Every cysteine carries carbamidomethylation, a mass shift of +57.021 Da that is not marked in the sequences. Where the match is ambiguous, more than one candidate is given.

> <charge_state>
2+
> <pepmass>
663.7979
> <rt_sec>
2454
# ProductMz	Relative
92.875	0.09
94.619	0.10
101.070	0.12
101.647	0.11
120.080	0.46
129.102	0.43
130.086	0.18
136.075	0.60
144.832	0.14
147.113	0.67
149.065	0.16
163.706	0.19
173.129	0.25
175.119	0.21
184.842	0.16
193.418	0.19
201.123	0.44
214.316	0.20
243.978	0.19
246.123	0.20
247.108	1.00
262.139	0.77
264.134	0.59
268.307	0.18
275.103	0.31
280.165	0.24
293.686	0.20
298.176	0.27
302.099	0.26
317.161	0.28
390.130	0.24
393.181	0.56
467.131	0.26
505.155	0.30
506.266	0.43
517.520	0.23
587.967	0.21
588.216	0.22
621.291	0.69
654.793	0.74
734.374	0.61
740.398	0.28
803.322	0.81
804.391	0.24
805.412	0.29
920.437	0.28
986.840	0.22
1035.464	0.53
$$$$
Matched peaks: 101.07 (a1); 129.10 (y1-H2O); 130.09 (y1-NH3); 136.08 (Imm-Y); 147.11 (y1); 262.14 (y2); 264.13 (a2); 275.10 (b2-NH3); 302.10 (internal-DDA); 390.13 (b3-NH3); 393.18 (y3); 505.16 (b4-NH3); 506.27 (y4); 621.29 (y5); 654.79 (precursor-H2O²⁺); 734.37 (y6); 803.32 (b7-H2O); 805.41 (y7); 920.44 (y8); 1035.46 (y9)
Suggested sequence: QYDDALDIMDK (99%)
Precursor error: +0.2 ppm; Matched intensity: 58%; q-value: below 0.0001; Neutral mass: 1325.581 Da; Residues whose order the peaks leave open: Q1-Y2

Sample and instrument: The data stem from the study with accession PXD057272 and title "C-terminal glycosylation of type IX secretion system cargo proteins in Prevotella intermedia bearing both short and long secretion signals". The sample derives from Prevotella intermedia ATCC 25611 = DSM 20706. The sample: strain: ATCC 25611; medium: brain-heart infusion and tryptic soy broth with hemin, vitamin K and cysteine; time: 24 h growth. Digestion of the proteins employed trypsin. Analysis was carried out on Orbitrap Fusion Lumos.